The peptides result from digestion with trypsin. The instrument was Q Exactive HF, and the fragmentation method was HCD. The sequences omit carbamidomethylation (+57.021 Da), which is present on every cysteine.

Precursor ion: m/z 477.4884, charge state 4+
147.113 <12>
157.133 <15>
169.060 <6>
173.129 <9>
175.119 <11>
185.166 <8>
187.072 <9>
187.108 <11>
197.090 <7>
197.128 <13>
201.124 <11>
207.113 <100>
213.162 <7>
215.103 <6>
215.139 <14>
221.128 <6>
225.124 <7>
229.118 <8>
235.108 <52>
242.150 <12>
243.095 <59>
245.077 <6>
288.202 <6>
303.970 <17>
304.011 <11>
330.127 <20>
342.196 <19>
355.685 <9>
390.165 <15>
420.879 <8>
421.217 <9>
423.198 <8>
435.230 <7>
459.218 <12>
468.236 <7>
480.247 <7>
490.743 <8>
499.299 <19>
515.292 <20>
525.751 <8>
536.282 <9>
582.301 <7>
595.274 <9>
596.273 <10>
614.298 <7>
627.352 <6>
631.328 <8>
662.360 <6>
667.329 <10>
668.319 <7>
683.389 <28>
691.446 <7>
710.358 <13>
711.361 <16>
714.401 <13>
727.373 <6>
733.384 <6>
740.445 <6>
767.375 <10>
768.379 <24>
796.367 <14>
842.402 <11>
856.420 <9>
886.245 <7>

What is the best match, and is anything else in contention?
1. VAHDLMEIEGEPAPDRK (confidence 0.99)

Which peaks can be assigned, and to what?
y1 147.113 | y6++ 342.196 | b4 423.198 | y8++ 435.230 | y9-H2O++ 490.743 | y4 515.292 | b5 536.282 | b6 667.329 | y6 683.389 | b7 796.367

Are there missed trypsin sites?
It contains 1, located after R16.

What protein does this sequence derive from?
Microtubule actin crosslinking factor 1 (MACF1, A0AAA9T0L5), residues 4061 to 4077.